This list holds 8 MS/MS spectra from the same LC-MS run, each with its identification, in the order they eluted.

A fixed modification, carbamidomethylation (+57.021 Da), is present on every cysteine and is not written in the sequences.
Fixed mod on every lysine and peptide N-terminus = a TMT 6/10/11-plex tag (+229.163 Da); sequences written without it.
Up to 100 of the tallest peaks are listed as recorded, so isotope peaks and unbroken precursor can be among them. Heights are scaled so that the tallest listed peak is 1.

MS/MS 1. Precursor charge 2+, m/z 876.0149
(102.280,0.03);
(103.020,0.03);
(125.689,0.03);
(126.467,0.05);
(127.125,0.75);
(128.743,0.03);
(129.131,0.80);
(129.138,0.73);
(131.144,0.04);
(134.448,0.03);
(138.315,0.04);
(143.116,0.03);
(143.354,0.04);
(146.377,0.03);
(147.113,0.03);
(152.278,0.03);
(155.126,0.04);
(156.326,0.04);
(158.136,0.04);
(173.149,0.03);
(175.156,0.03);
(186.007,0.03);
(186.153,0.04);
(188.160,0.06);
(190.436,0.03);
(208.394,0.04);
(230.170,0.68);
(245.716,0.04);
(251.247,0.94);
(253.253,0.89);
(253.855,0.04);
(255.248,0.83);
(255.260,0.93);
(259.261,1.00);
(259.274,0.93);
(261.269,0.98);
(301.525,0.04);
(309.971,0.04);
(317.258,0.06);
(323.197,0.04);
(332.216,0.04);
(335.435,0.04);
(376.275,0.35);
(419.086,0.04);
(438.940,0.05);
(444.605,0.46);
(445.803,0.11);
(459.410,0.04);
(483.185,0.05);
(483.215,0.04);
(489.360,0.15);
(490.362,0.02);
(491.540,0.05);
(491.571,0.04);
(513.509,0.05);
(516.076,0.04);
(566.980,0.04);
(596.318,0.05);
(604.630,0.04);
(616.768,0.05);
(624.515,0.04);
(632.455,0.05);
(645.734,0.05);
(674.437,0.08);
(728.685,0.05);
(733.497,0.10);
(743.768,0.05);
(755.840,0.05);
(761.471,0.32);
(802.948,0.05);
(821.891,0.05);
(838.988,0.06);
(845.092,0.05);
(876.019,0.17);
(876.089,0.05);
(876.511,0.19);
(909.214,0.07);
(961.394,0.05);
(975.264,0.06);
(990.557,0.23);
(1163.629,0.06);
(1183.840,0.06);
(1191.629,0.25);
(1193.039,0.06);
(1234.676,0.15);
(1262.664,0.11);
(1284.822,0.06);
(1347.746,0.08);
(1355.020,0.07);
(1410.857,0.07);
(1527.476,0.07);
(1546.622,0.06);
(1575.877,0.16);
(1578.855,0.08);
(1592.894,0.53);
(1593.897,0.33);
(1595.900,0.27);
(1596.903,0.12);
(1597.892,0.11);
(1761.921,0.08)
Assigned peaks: 127.125 is tag reporter, 129.131 is tag reporter, 129.138 is tag reporter, 131.144 is tag reporter, 230.170 is tag ion, 376.275 is y1, 489.360 is y2, 490.362 is y2 13C, 596.318 is b7(2+), 674.437 is y4, 733.497 is a3, 761.471 is y5, 990.557 is b5, 1163.629 is a7, 1191.629 is b7, 1234.676 is a8, 1262.664 is b8
Call: SSKNDSNAIK
Probability: 90%
Chemical formula: C66[13C]12H134N17[15N]3O24 | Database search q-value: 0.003 | Protein's organism: Mytilus galloprovincialis | Neutral mass: 1750.015 Da | Residues the ladder does not order: S1-D5

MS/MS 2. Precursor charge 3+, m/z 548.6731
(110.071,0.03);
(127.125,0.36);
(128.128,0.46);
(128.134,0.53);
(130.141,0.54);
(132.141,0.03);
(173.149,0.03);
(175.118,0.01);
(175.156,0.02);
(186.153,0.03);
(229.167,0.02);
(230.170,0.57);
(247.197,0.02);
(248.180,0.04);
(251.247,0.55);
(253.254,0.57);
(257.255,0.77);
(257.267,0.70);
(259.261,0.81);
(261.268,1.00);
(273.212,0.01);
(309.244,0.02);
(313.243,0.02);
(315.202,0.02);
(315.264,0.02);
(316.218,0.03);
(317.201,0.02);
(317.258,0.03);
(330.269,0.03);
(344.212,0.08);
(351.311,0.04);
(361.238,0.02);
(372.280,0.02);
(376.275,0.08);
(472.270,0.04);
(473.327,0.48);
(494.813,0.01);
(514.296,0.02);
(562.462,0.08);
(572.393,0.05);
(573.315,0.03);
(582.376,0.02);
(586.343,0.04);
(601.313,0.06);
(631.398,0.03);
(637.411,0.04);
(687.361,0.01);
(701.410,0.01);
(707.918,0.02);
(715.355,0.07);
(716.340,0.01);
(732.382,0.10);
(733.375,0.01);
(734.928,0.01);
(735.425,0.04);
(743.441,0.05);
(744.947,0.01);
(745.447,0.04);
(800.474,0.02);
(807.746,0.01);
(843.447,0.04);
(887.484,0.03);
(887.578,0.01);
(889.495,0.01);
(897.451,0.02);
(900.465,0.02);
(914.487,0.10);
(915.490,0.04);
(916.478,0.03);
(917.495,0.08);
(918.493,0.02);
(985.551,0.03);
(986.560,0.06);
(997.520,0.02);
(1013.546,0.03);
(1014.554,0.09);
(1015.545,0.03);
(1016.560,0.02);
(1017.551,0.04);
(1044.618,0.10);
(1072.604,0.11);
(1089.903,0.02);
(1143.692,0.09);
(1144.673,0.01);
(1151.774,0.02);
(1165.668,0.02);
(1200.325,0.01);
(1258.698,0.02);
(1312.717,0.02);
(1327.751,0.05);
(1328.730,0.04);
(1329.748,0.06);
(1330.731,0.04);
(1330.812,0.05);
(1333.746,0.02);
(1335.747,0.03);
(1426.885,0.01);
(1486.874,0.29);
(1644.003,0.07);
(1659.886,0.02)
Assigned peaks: 127.125 is tag reporter, 128.128 is tag reporter, 128.134 is tag reporter, 130.141 is tag reporter, 230.170 is tag ion, 316.218 is a1, 344.212 is b1, 376.275 is y1, 472.270 is b2, 473.327 is y2, 572.393 is y3, 573.315 is a3, 586.343 is b6(2+), 601.313 is b3, 687.361 is a4, 715.355 is b4, 1044.618 is a5, 1072.604 is b5, 1644.003 is parent
Call: NQENKVPK
Probability: 90%
Chemical formula: C64[13C]12H129N16[15N]3O20 | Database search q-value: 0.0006 | Protein's organism: Mytilus galloprovincialis | Neutral mass: 1642.997 Da | Residues the ladder does not order: none

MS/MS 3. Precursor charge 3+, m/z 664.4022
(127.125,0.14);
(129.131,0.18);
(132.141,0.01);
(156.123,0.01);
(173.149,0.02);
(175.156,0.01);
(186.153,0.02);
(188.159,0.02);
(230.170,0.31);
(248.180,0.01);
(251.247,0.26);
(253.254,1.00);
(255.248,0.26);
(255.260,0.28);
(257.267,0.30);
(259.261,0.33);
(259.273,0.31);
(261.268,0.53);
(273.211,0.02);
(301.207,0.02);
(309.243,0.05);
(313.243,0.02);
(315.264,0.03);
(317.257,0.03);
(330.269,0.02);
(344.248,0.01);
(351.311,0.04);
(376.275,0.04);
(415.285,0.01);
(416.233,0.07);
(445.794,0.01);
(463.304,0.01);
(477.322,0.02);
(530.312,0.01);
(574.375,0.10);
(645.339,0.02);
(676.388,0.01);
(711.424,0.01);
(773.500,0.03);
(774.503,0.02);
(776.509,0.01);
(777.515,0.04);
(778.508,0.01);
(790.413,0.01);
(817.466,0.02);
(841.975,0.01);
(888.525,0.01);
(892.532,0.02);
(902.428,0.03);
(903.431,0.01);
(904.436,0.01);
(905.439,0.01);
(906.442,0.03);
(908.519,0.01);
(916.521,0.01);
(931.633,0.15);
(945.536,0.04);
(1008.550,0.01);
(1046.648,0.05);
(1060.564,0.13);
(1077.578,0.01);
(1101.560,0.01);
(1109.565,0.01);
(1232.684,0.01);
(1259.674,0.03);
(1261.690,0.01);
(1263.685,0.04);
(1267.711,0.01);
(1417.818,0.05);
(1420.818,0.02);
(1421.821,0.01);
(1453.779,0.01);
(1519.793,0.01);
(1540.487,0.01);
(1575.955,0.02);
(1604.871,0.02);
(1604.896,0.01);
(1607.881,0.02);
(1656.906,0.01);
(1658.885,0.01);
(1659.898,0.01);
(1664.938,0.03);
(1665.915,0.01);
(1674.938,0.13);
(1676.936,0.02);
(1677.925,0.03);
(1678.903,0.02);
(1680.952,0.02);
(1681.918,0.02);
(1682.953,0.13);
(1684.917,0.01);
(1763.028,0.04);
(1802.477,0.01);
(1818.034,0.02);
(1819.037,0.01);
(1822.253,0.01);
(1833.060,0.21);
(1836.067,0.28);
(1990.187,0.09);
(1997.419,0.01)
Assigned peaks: 127.125 is tag reporter, 129.131 is tag reporter, 230.170 is tag ion, 273.211 is a1, 301.207 is b1, 376.275 is y1, 416.233 is b2, 477.322 is y2, 574.375 is y3, 931.633 is y4, 945.536 is b5, 1046.648 is y5, 1060.564 is b6, 1417.818 is b7, 1575.955 is y8
Call: ADGKDDKPTK
Probability: 90%
Chemical formula: C76[13C]16H155N17[15N]4O26 | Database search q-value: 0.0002 | Protein's organism: Mytilus galloprovincialis | Neutral mass: 1990.185 Da | Residues the ladder does not order: G3-D5

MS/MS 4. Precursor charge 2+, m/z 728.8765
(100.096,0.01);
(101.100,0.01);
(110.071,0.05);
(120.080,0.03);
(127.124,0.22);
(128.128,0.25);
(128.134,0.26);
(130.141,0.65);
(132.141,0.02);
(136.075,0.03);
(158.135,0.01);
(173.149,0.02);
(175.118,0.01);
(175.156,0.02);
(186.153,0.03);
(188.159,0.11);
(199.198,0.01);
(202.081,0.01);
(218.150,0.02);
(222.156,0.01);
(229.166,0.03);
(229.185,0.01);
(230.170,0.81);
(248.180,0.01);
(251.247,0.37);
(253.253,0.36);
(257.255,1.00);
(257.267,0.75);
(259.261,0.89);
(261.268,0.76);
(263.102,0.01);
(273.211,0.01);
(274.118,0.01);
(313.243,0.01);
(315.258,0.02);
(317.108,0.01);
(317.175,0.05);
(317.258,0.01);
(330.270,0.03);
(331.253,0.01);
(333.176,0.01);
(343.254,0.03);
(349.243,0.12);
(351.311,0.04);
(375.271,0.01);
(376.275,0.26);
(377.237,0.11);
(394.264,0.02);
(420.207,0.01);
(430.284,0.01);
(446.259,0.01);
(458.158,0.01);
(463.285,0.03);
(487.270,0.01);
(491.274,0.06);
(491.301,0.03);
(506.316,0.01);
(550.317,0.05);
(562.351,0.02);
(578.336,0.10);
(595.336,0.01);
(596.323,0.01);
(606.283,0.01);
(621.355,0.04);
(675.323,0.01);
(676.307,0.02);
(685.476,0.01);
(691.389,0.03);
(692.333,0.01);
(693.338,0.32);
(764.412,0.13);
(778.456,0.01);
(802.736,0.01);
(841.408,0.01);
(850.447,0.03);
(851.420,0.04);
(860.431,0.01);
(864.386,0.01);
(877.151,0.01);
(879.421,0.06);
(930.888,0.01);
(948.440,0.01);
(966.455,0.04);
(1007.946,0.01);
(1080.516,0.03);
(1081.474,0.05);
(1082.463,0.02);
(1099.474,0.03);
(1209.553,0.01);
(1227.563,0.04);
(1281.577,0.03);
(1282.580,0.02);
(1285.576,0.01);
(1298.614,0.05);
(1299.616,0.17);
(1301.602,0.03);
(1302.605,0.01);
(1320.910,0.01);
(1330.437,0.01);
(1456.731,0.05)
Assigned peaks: 120.080 is Imm-F, 127.124 is tag reporter, 128.128 is tag reporter, 128.134 is tag reporter, 130.141 is tag reporter, 230.170 is tag ion, 349.243 is a1, 376.275 is y1, 377.237 is b1, 463.285 is a2, 491.301 is y2, 550.317 is a3, 578.336 is y3, 675.323 is b4-H2O, 676.307 is b4-NH3, 693.338 is b4, 764.412 is y4, 851.420 is a5, 879.421 is b5, 948.440 is b6-H2O, 966.455 is b6, 1080.516 is y7, 1081.474 is b7
Call: FNSDWSDK
Probability: 99%
Chemical formula: C60[13C]8H99N13[15N]2O20 | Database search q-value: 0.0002 | Neutral mass: 1455.738 Da | Residues the ladder does not order: N2-D4

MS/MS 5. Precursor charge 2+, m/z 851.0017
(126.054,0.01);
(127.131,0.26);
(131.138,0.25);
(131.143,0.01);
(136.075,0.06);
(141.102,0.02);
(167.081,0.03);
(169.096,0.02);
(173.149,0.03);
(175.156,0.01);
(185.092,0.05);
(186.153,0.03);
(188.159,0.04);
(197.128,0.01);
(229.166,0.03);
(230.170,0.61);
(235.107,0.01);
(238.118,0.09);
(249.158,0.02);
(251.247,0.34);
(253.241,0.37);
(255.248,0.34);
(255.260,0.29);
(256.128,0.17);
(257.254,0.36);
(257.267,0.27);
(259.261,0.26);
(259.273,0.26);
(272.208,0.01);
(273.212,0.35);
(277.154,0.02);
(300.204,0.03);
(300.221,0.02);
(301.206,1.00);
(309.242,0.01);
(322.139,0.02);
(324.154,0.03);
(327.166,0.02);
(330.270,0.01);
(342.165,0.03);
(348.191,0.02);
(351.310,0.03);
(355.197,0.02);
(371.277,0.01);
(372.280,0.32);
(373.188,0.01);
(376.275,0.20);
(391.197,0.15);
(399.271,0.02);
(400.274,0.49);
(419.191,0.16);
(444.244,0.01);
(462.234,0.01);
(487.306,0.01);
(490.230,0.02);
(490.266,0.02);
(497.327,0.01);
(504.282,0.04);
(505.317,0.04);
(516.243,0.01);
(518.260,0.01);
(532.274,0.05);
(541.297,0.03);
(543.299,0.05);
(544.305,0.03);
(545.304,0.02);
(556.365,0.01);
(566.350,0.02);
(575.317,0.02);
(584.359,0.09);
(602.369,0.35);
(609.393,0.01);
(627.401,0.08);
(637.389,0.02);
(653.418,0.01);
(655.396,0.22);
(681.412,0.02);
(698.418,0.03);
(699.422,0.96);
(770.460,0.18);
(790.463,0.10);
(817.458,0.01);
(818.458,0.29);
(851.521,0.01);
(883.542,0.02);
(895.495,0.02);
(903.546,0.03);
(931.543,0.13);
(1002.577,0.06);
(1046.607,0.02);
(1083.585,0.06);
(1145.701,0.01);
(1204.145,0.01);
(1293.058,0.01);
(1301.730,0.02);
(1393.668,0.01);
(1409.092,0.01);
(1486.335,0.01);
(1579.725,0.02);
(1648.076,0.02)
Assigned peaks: 127.131 is tag reporter, 131.138 is tag reporter, 131.143 is tag reporter, 136.075 is Imm-Y, 141.102 is AP-CO internal, 167.081 is PS-H2O internal, 169.096 is AP internal, 185.092 is PS internal, 197.128 is VP internal, 230.170 is tag ion, 235.107 is AY internal, 238.118 is PSA-H2O internal, 249.158 is YI-CO internal, 256.128 is PSA internal, 273.212 is a1, 277.154 is YI internal, 301.206 is b1, 322.139 is SAY internal, 324.154 is PPE internal, 348.191 is AYI internal, 355.197 is VPSA internal, 372.280 is a2, 376.275 is y1, 400.274 is b2, 419.191 is PSAY internal, 487.306 is y2-H2O, 497.327 is b3, 505.317 is y2, 532.274 is PSAYI internal, 556.365 is a4, 566.350 is b4-H2O, 584.359 is b4, 602.369 is y3, 627.401 is a5, 637.389 is b5-H2O, 655.396 is b5, 681.412 is y4-H2O, 699.422 is y4, 770.460 is y5, 790.463 is a6, 818.458 is b6, 883.542 is y6, 903.546 is a7, 931.543 is b7, 1002.577 is b8, 1046.607 is y7, 1301.730 is y10
Call: AVPSAYIAPPEK
Probability: 99%
Chemical formula: C74[13C]8H131N15[15N]2O21 | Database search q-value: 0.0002 | Protein's organism: Mytilus galloprovincialis | Neutral mass: 1699.989 Da | Residues the ladder does not order: none

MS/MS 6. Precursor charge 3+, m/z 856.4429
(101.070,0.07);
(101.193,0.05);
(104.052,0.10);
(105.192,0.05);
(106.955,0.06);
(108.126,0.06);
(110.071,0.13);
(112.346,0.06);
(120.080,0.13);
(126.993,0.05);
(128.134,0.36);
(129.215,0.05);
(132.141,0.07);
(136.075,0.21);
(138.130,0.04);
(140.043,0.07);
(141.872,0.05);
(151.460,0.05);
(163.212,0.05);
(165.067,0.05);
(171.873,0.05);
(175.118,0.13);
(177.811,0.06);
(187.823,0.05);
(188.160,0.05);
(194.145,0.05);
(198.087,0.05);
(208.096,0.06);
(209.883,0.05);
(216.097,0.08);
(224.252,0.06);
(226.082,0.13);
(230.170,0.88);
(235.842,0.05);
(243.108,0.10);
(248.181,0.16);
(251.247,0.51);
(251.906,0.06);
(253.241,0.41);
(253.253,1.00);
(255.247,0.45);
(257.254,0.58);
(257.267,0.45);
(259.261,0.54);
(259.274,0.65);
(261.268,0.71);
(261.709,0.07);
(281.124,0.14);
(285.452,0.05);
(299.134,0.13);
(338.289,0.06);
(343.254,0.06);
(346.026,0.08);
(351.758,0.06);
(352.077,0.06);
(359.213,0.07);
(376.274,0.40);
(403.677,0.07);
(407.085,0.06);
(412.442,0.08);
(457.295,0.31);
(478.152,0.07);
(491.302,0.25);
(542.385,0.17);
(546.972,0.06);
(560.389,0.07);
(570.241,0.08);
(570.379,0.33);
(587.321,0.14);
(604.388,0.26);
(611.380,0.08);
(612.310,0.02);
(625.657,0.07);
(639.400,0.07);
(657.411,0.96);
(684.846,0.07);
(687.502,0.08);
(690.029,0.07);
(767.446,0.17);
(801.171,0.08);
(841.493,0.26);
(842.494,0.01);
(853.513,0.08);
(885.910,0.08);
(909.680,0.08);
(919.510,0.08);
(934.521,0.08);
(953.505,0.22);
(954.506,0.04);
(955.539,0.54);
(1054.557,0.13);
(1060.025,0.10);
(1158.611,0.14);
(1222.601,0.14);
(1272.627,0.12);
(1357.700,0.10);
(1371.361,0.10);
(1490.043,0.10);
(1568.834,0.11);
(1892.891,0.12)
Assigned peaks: 101.070 is Imm-Q, 104.052 is Imm-M, 128.134 is tag reporter, 136.075 is Imm-Y, 230.170 is tag ion, 281.124 is PSN-H2O internal, 299.134 is PSN internal, 343.254 is b1, 376.274 is y1, 457.295 is b2, 491.302 is y2, 542.385 is a3, 570.379 is b3, 604.388 is y3, 639.400 is b4-H2O, 657.411 is b4, 767.446 is y4, 841.493 is b6, 842.494 is b6 13C, 953.505 is y6, 954.506 is y6 13C, 955.539 is b7, 1054.557 is y7, 1892.891 is y15-H2O
Call: LNLSPSNMANQNTGEYLDK
Probability: 99%
Chemical formula: C104[13C]8H181N27[15N]2O37S | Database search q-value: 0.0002 | Protein's organism: Mytilus galloprovincialis | Neutral mass: 2566.307 Da | Residues the ladder does not order: P5-S6, M8-N12, G14-E15

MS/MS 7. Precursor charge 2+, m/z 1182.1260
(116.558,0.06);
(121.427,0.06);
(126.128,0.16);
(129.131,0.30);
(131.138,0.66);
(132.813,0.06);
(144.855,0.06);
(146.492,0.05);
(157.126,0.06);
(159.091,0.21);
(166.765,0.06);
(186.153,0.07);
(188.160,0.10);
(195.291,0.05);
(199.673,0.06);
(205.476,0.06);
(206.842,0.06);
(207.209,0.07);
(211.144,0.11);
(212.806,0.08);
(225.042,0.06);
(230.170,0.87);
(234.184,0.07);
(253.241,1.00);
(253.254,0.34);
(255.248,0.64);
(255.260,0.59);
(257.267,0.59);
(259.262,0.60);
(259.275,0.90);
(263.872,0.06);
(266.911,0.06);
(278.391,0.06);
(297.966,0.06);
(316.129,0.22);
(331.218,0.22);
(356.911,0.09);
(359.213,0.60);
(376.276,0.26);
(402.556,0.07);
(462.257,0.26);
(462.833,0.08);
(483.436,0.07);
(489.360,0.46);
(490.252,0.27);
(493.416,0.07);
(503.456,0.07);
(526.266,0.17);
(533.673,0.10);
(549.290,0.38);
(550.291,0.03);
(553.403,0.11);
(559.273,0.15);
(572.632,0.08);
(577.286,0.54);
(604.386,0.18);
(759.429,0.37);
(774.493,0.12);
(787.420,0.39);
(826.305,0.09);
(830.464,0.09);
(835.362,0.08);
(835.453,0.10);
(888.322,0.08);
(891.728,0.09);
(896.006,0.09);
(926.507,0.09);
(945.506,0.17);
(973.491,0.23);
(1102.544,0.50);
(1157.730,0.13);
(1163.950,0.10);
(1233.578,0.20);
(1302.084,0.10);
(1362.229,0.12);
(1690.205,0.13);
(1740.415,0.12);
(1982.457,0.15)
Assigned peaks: 126.128 is tag reporter, 129.131 is tag reporter, 131.138 is tag reporter, 159.091 is Imm-W, 230.170 is tag ion, 331.218 is a1, 359.213 is b1, 376.276 is y1, 462.257 is a2, 489.360 is y2, 490.252 is b2, 526.266 is PLWE internal, 549.290 is a3, 550.291 is a3 13C, 559.273 is b3-H2O, 577.286 is b3, 604.386 is y3, 759.429 is a5, 774.493 is y5, 787.420 is b5, 1102.544 is b7, 1233.578 is b8
Call: EMSPLWEMVQEGIDIK
Probability: 99%
Chemical formula: C100[13C]8H173N21[15N]2O31S2 | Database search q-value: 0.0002 | Protein's organism: Mytilus galloprovincialis | Neutral mass: 2362.237 Da | Residues the ladder does not order: P4-L5, W6-E7, V9-E11, G12-I13

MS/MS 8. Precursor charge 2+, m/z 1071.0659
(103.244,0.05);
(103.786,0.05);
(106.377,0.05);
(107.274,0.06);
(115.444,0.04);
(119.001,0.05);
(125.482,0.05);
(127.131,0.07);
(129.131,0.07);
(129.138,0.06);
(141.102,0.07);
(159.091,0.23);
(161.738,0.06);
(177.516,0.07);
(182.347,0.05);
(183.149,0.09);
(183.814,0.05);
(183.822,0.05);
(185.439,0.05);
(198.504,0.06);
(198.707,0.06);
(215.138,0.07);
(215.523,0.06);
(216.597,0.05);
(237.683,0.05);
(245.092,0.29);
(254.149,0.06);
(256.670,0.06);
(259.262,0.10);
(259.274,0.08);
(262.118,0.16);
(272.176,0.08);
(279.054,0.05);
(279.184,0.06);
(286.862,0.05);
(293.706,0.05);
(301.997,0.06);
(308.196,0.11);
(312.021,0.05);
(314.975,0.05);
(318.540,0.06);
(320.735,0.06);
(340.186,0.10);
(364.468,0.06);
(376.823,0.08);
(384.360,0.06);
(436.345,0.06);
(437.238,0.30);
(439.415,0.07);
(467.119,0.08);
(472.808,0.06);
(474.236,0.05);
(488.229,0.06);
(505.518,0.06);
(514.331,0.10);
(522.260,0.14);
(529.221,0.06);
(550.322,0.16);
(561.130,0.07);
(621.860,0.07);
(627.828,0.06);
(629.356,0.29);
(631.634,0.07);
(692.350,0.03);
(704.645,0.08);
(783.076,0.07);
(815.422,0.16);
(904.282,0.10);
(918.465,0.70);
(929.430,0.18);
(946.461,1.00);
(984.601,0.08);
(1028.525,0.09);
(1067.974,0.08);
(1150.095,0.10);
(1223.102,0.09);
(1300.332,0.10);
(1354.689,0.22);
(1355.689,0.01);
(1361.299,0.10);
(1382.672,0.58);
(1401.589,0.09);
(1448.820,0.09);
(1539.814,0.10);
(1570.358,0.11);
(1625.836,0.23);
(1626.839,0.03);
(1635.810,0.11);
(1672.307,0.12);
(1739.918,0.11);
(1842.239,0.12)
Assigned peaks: 127.131 is tag reporter, 129.131 is tag reporter, 129.138 is tag reporter, 159.091 is Imm-W, 262.118 is y2, 308.196 is PPL internal, 340.186 is PLE internal, 437.238 is PPLE internal, 514.331 is b3, 550.322 is PPLEL internal, 629.356 is b4, 815.422 is b6, 918.465 is a7, 929.430 is b7-NH3, 946.461 is b7
Call: RGADEGMPPLELASILWG
Probability: 90%
Chemical formula: C93[13C]4H154N23[15N]O28S | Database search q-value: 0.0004 | Protein's organism: Mytilus galloprovincialis | Neutral mass: 2140.117 Da | Residues the ladder does not order: R1-A3, E5-G6, P8-L16, W17-G18

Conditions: The sample material stems from Mytilus galloprovincialis. Experimental condition: material: oocytes; multiplexed conditions: seawater control, DMSO 1.5 M, ethylene glycol 1.5 M, each cryoprotectant with flash freezing or monitored slow freezing; fraction: 5. The digesting enzyme was trypsin. Instrument: LTQ Orbitrap Elite.